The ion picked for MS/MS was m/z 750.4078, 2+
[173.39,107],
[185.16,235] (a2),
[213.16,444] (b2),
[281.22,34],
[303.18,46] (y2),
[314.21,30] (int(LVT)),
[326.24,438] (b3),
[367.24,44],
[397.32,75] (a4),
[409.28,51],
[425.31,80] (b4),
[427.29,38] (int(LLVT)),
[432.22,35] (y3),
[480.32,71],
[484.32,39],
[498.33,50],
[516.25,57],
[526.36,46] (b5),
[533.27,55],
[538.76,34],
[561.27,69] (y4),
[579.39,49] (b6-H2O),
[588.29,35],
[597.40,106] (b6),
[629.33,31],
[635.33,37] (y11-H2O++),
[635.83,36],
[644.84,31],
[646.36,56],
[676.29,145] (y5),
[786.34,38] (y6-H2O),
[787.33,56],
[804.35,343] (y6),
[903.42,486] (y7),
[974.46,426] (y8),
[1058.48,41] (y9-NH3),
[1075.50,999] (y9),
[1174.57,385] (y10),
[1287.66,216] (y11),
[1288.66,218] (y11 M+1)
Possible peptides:
- VLLVTAVQDEEQR, firm
Modifications: none | Mass error: +1.3 ppm | Intensity explained: 86% | Backbone bonds with an ion: 10 of 12 | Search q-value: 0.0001

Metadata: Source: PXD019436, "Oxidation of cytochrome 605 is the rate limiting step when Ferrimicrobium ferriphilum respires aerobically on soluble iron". Sample species: Ferrimicrobium acidiphilum DSM 19497. Recorded for this sample: run type: fraction series; strain: DSM 19497; material: cells; fraction: basic reverse phase fraction 08. Enzymatic digestion was performed using trypsin. Which instrument and fragmentation? Orbitrap Fusion and HCD.